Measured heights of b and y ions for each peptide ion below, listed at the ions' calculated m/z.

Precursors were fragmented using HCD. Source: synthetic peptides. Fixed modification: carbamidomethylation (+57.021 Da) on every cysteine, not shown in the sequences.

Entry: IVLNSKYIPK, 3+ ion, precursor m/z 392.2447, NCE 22
147.113/0.02 [y1]
213.160/0.13 [b2]
244.166/0.12 [y2]
357.250/0.01 [y3]
425.245/0.08 [y7++]
481.787/1.00 [y8++]
520.313/0.02 [y4]
531.321/0.77 [y9++]
648.408/0.01 [y5]
735.440/0.04 [y6]
818.477/0.04 [b7]
849.483/0.06 [y7]

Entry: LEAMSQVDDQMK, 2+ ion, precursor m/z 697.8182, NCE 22
147.113/0.07 [y1]
243.134/0.81 [b2]
278.153/0.05 [y2]
314.171/0.68 [b3]
406.212/0.05 [y3]
445.212/0.21 [b4]
475.716/0.05 [y8++]
521.239/0.06 [y4]
532.244/0.06 [b5]
576.755/0.23 [y10++]
636.266/0.44 [y5]
641.276/0.06 [y11++]
660.302/0.13 [b6]
735.334/0.39 [y6]
759.371/0.13 [b7]
863.393/0.28 [y7]
950.425/1.00 [y8]
989.424/0.05 [b9]
1081.465/0.37 [y9]
1152.502/0.84 [y10]

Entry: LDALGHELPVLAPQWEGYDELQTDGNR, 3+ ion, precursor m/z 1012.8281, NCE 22
175.119/0.04 [y1]
346.183/0.08 [y3]
461.210/0.07 [y4]
473.753/0.02 [b9++]
523.287/0.04 [b10++]
562.258/0.16 [y5]
579.830/0.06 [b11++]
607.320/0.02 [b6]
615.348/0.12 [b12++]
634.281/0.03 [y11++]
690.317/0.16 [y6]
727.904/0.07 [b14++]
736.362/0.03 [b7]
791.842/0.09 [y13++]
803.401/0.08 [y7]
820.943/0.11 [b15++]
849.446/0.20 [b8]
885.465/0.11 [b16++]
904.398/1.00 [y15++]
913.975/0.05 [b17++]
932.443/0.09 [y8]
939.916/0.24 [y16++]
946.499/0.03 [b9]
995.507/0.12 [b18++]
996.458/0.06 [y17++]
1045.568/0.14 [b10]
1047.470/0.16 [y9]
1094.519/0.03 [y19++]
1117.542/0.07 [b20++]
1158.652/0.21 [b11]
1174.084/0.06 [b21++]
1210.533/0.07 [y10]
1229.689/0.74 [b12]
1238.113/0.06 [b22++]
1267.555/0.25 [y11]
1396.598/0.13 [y12]
1454.800/0.08 [b14]
1582.677/0.07 [y13]
1807.788/0.06 [y15]

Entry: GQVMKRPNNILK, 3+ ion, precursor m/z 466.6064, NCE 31
147.113/0.36 [y1]
186.087/0.79 [b2]
244.166/0.01 [y4++]
260.197/0.18 [y2]
285.156/0.14 [b3]
349.713/0.01 [y6++]
350.700/0.02 [b6++]
373.281/0.02 [y3]
399.226/0.01 [b7++]
416.196/0.01 [b4]
456.248/0.02 [b8++]
487.324/0.01 [y4]
491.811/0.21 [y8++]
513.269/0.25 [b9++]
544.291/0.01 [b5]
557.332/0.72 [y9++]
569.811/0.15 [b10++]
601.367/0.01 [y5]
606.866/1.00 [y10++]
626.353/0.06 [b11++]
698.420/0.05 [y6]
911.488/0.01 [b8]
982.616/0.01 [y8]
1025.531/0.01 [b9]
1113.656/0.01 [y9]
1138.615/0.01 [b10]

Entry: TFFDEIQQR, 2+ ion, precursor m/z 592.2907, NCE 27
175.119/0.22 [y1]
249.123/0.57 [b2]
303.178/0.11 [y2]
431.236/0.20 [y3]
468.233/0.13 [y7++]
541.767/0.15 [y8++]
544.320/0.20 [y4]
673.363/0.26 [y5]
788.390/0.51 [y6]
935.458/1.00 [y7]

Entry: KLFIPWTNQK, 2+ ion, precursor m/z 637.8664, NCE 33
147.113/0.03 [y1]
242.186/0.06 [b2]
275.171/0.03 [y2]
387.201/0.03 [y6++]
389.214/0.08 [y3]
389.255/0.06 [b3]
490.262/0.17 [y4]
502.339/0.14 [b4]
599.392/0.01 [b5]
676.341/0.07 [y5]
773.394/1.00 [y6]
785.471/0.01 [b6]
886.478/0.13 [y7]
1000.561/0.01 [b8]
1033.547/0.16 [y8]
1128.620/0.01 [b9]
1146.631/0.07 [y9]

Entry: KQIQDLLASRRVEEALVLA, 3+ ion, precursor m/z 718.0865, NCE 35
203.139/0.78 [y2]
257.161/0.11 [b2]
302.207/0.02 [y3]
370.245/0.10 [b3]
613.330/0.12 [b5]
655.389/0.06 [b11++]
713.922/0.02 [y13++]
769.444/0.06 [b13++]
770.464/0.37 [y14++]
827.978/0.09 [y15++]
833.965/0.21 [b14++]
869.484/0.36 [b15++]
892.007/0.26 [y16++]
926.026/1.00 [b16++]
948.549/0.69 [y17++]
975.560/0.88 [b17++]
1012.579/0.51 [y18++]
1032.102/0.08 [b18++]